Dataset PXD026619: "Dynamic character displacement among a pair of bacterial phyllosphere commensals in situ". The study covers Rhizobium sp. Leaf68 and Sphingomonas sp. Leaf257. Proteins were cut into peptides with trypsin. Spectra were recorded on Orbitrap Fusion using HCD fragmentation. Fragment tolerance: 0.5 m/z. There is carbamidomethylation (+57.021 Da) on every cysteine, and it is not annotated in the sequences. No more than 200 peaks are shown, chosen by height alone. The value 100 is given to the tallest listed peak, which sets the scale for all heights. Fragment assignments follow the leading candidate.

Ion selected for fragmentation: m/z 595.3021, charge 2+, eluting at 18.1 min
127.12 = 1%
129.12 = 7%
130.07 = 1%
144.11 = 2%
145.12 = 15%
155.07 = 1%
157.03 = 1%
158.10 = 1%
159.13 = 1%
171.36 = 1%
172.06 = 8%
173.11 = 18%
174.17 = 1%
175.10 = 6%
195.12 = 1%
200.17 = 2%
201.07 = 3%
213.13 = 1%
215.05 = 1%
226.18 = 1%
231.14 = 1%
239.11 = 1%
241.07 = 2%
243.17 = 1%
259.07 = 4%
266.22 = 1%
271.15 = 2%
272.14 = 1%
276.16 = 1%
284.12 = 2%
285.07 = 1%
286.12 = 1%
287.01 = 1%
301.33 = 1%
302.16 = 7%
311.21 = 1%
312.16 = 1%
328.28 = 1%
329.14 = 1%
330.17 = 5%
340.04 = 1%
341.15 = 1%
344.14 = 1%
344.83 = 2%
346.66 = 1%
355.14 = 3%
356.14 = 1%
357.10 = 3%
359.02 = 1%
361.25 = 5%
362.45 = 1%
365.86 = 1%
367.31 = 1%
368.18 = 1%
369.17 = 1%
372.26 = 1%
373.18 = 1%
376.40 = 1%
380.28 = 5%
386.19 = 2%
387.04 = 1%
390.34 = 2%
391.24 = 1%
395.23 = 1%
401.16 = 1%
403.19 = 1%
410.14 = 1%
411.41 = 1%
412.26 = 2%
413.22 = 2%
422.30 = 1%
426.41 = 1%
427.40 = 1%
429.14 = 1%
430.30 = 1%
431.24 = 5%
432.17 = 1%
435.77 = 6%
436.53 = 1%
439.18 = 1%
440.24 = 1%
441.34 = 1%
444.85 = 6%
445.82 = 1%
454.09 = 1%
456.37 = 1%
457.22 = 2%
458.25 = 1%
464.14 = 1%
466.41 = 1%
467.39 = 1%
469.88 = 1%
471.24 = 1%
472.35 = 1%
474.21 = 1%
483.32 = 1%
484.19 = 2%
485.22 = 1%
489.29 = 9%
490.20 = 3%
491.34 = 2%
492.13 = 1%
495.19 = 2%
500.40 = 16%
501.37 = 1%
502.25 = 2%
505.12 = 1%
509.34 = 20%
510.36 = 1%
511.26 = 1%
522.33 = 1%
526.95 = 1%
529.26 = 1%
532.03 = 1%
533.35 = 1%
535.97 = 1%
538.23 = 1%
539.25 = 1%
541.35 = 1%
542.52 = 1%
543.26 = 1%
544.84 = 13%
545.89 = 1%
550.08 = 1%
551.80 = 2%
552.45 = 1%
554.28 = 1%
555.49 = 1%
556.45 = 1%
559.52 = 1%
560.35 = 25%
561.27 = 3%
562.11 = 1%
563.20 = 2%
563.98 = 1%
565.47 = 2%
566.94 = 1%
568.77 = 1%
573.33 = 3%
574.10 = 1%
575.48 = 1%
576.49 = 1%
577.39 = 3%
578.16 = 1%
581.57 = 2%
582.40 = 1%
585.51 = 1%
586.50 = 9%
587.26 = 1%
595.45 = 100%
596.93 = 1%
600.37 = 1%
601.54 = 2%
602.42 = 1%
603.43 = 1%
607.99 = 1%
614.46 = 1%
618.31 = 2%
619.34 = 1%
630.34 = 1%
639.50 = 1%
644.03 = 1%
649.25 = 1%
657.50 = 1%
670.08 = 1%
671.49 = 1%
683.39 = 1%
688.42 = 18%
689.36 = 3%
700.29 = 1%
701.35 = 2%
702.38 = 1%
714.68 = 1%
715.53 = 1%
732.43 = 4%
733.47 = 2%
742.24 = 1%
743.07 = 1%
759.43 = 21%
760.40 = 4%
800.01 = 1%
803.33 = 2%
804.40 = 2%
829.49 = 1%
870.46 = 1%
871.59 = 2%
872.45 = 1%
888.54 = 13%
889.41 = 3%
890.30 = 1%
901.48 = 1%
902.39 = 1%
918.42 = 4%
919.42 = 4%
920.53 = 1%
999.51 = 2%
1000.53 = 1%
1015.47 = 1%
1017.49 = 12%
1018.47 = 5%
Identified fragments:
y1	175.10
y2	361.25
y3	489.29
y4	560.35
y5	688.42
y6	759.43
y6 2+	380.28
y7	888.54
y7 2+	444.85
y8	1017.49
y8 2+	509.34
y9 2+	544.84
b2	173.11
b3	302.16
b4	431.24
b5	502.25
b6	630.34
b7	701.35
b8	829.49
b9	1015.47
y7-H2O	870.46
y8-H2O	999.51
b2-H2O	155.07
b3-H2O	284.12
b4-H2O	413.22
b5-H2O	484.19
b7-H2O	683.39
a2	145.12
a4	403.19
parent-H2O 2+	586.50
immonium W	159.13
y2 13C	362.45
b4 13C	432.17
b5-H2O 13C	485.22
y3 13C	490.20
y4 13C	561.27
y5 13C	689.36
b7 13C	702.38
y6 13C	760.40
y7 13C	889.41
y8-H2O 13C	1000.53
y8 13C	1018.47
Putative IDs:
#1 TAEEAKAQWR: 99%
PTMs: none
Chemical formula: C51H80N16O17
Bond coverage: 9 of 9
Neutral mass: 1188.590 Da